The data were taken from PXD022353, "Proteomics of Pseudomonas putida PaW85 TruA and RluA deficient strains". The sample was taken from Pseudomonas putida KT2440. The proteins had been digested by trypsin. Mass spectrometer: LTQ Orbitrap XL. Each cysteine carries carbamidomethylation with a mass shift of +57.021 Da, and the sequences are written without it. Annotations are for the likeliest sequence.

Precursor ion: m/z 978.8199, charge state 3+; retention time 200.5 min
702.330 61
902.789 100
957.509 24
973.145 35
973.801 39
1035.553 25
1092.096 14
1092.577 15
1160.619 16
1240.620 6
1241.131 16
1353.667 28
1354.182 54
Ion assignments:
702.33	y11 2+
1035.55	y17 2+
1092.10	y18 2+
1160.62	y19 2+
1240.62	y20 2+
1353.67	y22 2+
902.79	y22 3+
957.51	b16 2+
973.15	prec-NH3 3+
1241.13	y20 2+ M+1
Sequence: NNPECHLIVLLIDERPEEVTEMQR, probability 0.90
Mods: only the fixed ones
Formula: C124H204N36O42S2
Error: +0.1 ppm
Matched intensity: 75%
Bond coverage: 7 of 23
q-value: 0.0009
From protein: Transcription termination factor Rho (rho, Q88CG7)
Residues: 198-221
Taxon: Pseudomonas putida
Observed mass: 2933.438 Da
Residues whose order the peaks leave open: P3-E4, I8-D13, E14-P16, E17-R24